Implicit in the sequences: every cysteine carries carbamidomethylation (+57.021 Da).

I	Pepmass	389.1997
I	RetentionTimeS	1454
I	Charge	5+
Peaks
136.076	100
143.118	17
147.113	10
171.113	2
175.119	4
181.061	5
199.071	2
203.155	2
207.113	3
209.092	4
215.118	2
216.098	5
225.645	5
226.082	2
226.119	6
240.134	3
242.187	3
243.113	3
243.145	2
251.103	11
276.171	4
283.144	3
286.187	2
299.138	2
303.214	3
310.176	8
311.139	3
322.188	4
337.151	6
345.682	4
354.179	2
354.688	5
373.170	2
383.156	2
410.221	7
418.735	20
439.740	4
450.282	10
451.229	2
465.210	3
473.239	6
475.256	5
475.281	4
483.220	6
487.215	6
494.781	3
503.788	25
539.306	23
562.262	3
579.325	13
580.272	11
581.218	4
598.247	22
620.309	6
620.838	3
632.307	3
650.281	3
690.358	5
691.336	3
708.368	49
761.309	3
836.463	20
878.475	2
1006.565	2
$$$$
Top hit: SQNKEDYAGLKEEFRK, probability 0.99
Modified residues: none
Chemical formula: C84H132N24O29
Calculated monoisotopic mass: 1940.9592 Da
Explained intensity: 69%
Bond coverage: 11 of 15
Organism: Homo sapiens
Stretches of unproven order: S1-Q2, N3-D6
Marked peaks:
immonium Y: 136.076
y5: 708.368
y8(2+): 503.788
y9(2+): 539.306
y6: 836.463
y6(2+): 418.735
internal GL-CO: 143.118
y4: 579.325
y1: 147.113
y3: 450.282
y6-NH3(2+): 410.221
internal NKED: 487.215
y5(2+): 354.688
b2: 216.098
y5-H2O: 690.358
y3(2+): 225.645
y7(2+): 475.281
y5-H2O(2+): 345.682
y5-NH3: 691.336
internal LK: 242.187
y8-H2O(2+): 494.781
y10(2+): 620.838
internal EEFR: 562.262
y2: 303.214
b2-NH3: 199.071
internal GL: 171.113
y8: 1006.565
internal NK: 243.145
internal KED: 373.170
y2-NH3: 286.187

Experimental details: This sample is of Homo sapiens origin. Experimental condition: clinical group: histologically normal; time: fetal; material: gut; extract: SDS-PAGE gel protein fractionation; method: gel fractionation, LTQ Orbitrap Velos; fraction: 19. Proteins were digested with trypsin. Peptide fragmentation: HCD.